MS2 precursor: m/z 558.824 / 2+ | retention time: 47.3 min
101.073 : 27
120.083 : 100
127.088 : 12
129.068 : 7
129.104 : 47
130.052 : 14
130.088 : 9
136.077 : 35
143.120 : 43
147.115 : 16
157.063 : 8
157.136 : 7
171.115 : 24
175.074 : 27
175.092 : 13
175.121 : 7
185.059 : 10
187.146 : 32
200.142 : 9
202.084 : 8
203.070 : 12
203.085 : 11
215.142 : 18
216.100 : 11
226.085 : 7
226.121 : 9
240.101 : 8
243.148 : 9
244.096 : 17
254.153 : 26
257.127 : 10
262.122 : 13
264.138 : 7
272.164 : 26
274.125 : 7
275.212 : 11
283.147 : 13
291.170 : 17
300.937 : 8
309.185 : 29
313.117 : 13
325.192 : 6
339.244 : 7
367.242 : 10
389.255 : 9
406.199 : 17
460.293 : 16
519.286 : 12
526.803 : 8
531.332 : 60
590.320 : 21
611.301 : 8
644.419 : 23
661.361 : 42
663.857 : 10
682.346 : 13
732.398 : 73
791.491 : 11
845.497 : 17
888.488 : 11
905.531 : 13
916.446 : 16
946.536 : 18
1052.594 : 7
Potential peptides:
1. GITLAAAIDSGK: very strong, 99%
Chemical formula: C48H85N13O17 | Explained intensity: 34% | Cleavages seen: 9 of 11 | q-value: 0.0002 | Taxon: Leuconostoc gelidum
Peaks accounted for: y_1-H2O 129.104, y_1-NH3 130.088, a_2 143.120, y_1 147.115, b_2 171.115, b_3-H2O 254.153, b_3 272.164, y_3 291.170, b_4-H2O 367.242, y_4 406.199, y_5 519.286, y_6 590.320, y_7 661.361, y_8 732.398, y_10 946.536
Apparently also in the isolation window: DSQQYFNFIAANKK/3 at m/z 558.62, with b_2 203.070, y_2 275.212, y_3 389.255, y_4 460.293, y_5 531.332, y_6 644.419, y_7 791.491, y_8 905.531

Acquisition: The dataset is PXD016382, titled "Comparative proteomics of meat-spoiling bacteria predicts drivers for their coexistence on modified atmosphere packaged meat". Experimental condition: material: bacterial cells; medium: meat simulation medium; time: exponential growth phase. Protease used: trypsin. Acquisition details: instrument Q Exactive HF-X, fragmentation HCD.